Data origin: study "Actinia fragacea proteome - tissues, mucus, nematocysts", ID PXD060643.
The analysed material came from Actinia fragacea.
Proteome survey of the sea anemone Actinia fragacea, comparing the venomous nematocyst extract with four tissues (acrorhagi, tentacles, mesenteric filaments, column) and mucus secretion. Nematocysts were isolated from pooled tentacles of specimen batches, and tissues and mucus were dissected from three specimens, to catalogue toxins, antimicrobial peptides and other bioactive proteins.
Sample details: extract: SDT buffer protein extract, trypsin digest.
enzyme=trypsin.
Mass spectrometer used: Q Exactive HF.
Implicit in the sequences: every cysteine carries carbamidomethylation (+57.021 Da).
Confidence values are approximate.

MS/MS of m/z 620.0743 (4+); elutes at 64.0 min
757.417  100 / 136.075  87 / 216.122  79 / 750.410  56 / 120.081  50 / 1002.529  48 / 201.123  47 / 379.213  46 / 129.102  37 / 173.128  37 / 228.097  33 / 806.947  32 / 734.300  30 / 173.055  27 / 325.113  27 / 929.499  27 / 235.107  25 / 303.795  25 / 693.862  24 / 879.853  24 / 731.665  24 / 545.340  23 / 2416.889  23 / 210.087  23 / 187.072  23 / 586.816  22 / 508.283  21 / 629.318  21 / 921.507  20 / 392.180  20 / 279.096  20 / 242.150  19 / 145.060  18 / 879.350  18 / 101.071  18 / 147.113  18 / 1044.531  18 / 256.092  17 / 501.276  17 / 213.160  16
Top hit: DGTSLYDILLVDKDATPDEIRK
ID confidence: 99%
Monoisotopic mass: 2476.2697 Da; Intensity explained: 63%; Cleavages seen: 11 of 21; From protein: DnaJ homolog subfamily C member 5-like isoform X1 (LOC116299053, A0A6P8I8F0); Protein positions: 23-44
Peak annotations: 129.102 y1-H2O, 136.075 imm Y, 145.060 a2, 147.113 y1, 173.055 b2, 173.128 internal SL-CO, 187.072 internal DA, 201.123 internal SL, 213.160 internal LV, 256.092 b3-H2O, 279.096 internal YD, 379.213 y6++, 392.180 internal LYD, 545.340 y4, 586.816 y10++, 693.862 y12++, 734.300 b7-H2O, 750.410 y13++, 757.417 y6, 806.947 y14++, 929.499 y8, 1002.529 y17++, 1044.531 y9